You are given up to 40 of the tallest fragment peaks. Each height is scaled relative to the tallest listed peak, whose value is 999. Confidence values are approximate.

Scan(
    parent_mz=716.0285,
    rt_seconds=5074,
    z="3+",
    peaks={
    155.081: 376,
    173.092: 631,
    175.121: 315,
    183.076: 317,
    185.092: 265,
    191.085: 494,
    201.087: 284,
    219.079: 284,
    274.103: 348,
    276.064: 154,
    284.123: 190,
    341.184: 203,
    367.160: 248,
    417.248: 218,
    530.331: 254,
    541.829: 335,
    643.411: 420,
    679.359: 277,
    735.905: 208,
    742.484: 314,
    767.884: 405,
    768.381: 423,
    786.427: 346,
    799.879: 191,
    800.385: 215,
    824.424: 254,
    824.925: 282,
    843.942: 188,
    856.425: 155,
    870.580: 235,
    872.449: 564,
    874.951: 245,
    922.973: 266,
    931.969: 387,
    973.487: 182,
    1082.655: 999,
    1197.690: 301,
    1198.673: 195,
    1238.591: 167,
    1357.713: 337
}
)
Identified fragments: 175.121 = y1 +R | 417.248 = y3 +LE | 530.331 = y4 +I | 643.411 = y5 +I | 742.484 = y6 +V | 870.580 = y7 +K | 1082.655 = y9 +PD | 541.829 = y9++ | 1197.690 = y10 +D | 1357.713 = y11 +C(+57.02) | 679.359 = y11++ | 735.905 = y12++ +L | 786.427 = y13++ +T | 843.942 = y14++ +D | 872.449 = y15++ +G | 922.973 = y16++ +T | 973.487 = y17++ +T | 201.087 = b2 +EA | 183.076 = b2-H2O | 284.123 = b3-H2O | 799.879 = b15-H2O++ | 856.425 = b16-H2O++ | 173.092 = a2 | 274.103 = int TGD | 276.064 = int C(+57.02)D | 341.184 = int PDK | 800.385 = b15-H2O++ iso1
Possible peptides:
- EATTGDTLC(+57.02)DPDKVIILER | secure
Formula: C90H152N24O34S
Calculated mass: 2145.0623 Da
Precursor error: +0.6 ppm
Cleavages seen: 15 of 18
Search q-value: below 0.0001
Precursor neutral mass: 2145.064 Da
Order not fixed by the main ion series: E1-A2, P11-D12, L17-E18

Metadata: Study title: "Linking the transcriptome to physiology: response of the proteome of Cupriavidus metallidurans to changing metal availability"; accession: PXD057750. Organism: Cupriavidus metallidurans CH34. Experimental condition: medium: Tris-buffered mineral salt medium with sodium gluconate. Proteolytic enzyme: trypsin. The spectra come from Orbitrap Exploris 480, and fragmentation was by HCD.